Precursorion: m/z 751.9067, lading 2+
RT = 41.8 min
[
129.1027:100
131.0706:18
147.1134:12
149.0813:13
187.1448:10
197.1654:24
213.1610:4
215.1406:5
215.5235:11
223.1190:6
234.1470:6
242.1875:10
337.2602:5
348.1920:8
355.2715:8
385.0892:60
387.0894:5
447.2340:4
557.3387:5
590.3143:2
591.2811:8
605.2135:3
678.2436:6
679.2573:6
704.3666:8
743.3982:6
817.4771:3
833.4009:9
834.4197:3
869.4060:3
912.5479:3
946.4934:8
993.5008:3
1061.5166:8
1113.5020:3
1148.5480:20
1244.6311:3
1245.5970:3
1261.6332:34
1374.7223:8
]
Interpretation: KILSDIELNENSK
Estimated confidence: very strong, 99%
Mods: none
Chemical formula: C64H111N17O24
Theoretical neutral mass: 1501.7988 Da
Intensity explained: 58%
Bond coverage: 11 of 12
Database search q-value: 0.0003
Organism: Plasmodium falciparum
Residues whose order the peaks leave open: N9-E10
Peak annotations: 129.1027 y(1)-H2O; 1261.6332 y(11); 1148.5480 y(10); 147.1134 y(1); 242.1875 b(2); 833.4009 y(7); 1061.5166 y(9); 355.2715 b(3); 591.2811 y(5); 1374.7223 y(12); 704.3666 y(6); 348.1920 y(3); 946.4934 y(8); 234.1470 y(2); 743.3982 p-NH3++; 557.3387 b(5); 337.2602 b(3)-H2O; 1244.6311 y(11)-NH3; 912.5479 b(8)

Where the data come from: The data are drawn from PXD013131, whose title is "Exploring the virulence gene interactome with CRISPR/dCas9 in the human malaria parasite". Sample: Plasmodium falciparum 3D7. Experimental condition: strain: 3D7. Enzymatic digestion was performed using trypsin. The mass spectrometer used was Q Exactive HF-X, with HCD as the fragmentation method.